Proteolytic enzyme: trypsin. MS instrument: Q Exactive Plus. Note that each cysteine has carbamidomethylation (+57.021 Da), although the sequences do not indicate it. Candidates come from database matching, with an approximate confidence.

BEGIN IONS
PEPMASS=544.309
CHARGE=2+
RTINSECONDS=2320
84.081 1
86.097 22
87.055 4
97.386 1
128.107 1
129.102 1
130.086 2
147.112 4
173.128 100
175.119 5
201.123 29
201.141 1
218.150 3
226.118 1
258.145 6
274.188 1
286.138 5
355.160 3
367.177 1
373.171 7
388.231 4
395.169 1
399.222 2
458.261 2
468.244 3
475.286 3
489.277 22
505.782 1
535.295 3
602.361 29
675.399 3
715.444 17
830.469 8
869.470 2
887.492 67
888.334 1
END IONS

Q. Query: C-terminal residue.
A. R, arginine.

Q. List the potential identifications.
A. SLGDLLTNVR
Confidence: confident
Could also be: none found

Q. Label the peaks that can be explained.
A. y(1) at 175.119, y(2) at 274.188, y(3) at 388.231, y(4) at 489.277, y(5) at 602.361, y(6) at 715.444, y(7) at 830.469, y(8) at 887.492, b(2) at 201.123, b(3) at 258.145, b(4) at 373.171, b(4)-H2O at 355.160, b(5)-H2O at 468.244, a(2) at 173.128, int. LGD at 286.138, int. LGDL at 399.222, imm L/I at 86.097, imm N at 87.055

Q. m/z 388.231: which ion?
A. It is y(3) at m/z 388.231: the last 3 residues (NVR), charge 1+.

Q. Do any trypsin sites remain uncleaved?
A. Count: 0.

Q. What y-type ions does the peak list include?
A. y1, y2, y3, y4, y5, y6, y7 and y8.

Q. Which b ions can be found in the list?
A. b2, b3 and b4.